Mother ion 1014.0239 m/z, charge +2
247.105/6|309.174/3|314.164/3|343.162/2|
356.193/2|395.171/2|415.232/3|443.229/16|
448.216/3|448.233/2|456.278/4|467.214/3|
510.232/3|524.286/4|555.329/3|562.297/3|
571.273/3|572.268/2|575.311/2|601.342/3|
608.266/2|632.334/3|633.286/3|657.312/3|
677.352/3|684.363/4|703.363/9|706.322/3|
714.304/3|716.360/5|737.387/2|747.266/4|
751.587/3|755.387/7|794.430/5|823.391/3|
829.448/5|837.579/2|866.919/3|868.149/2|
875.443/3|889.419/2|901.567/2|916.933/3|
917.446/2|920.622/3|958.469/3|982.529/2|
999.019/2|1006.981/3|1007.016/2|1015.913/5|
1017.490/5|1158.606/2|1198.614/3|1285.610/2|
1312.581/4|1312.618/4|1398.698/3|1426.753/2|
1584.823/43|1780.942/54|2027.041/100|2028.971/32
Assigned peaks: 601.342 -> y6, 716.360 -> y7, 829.448 -> y8, 1584.823 -> y16, 1780.942 -> y18, 247.105 -> b2, 443.229 -> b4, 1198.614 -> b12, 415.232 -> a4, 2027.041 -> precursor
Candidate: M[Oxidation]VPVPQTTAGTVLDGVNVGR [probable, 90%]
Mods: oxidation on M1 | Molecular formula: C86H147N25O29S | Calculated mass: 2026.0517 Da | Error: -9.1 ppm | Backbone bonds with an ion: 5 of 19 | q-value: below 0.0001 | From protein: Supervillin (SVIL, O46385) | Protein positions: 1695-1714 | Measured neutral mass: 2026.033 Da | Stretches of unproven order: M1-V2, P3-V4, P5-V12, G15-R20

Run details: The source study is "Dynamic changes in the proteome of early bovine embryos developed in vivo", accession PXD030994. The biological source of the sample is Bos taurus. Recorded for this sample: strain: Holstein (donor dams); material: pooled embryos; setting: developed in vivo; time: 8-12 cell stage. Peptides were produced with trypsin as the protease. The data come from timsTOF Pro.